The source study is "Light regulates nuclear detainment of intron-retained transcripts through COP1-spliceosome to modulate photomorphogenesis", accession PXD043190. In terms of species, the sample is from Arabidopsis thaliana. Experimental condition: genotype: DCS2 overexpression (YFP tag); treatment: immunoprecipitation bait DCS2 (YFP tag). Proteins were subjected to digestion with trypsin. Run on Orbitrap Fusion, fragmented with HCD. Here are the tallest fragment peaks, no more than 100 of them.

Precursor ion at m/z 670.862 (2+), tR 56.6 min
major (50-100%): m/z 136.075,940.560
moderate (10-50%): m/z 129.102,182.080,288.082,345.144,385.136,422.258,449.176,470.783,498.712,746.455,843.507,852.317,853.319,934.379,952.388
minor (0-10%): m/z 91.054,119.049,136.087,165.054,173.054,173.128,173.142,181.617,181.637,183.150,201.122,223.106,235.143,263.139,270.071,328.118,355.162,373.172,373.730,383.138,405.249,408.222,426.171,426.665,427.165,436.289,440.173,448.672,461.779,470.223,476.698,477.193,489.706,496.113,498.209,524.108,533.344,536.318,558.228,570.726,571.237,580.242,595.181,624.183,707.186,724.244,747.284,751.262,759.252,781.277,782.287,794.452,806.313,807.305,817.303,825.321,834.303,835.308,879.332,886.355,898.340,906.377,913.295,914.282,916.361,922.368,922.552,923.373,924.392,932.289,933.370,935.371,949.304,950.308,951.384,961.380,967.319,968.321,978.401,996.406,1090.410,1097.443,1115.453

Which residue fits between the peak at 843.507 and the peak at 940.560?
Difference 97.053, in line with proline (P) (residue mass 97.053).

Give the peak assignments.
y3 +NFK (408.222), y4 +K (536.318), y6 +PI (746.455), y6(2+) (373.730), y7 +P (843.507), y7(2+) (422.258), y8 +P (940.560), y8(2+) (470.783), b2 +GD (173.054), b3 +D (288.082), y1-H2O (129.102), b3-H2O (270.071), internal IPPP (405.249), internal PPIK (436.289), internal PPPIK (533.344)

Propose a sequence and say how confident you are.
GDDIPPPIKNFK
Probability: 99%

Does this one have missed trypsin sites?
Cleavage was missed after K9, for a total of 1.

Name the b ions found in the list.
b2 and b3.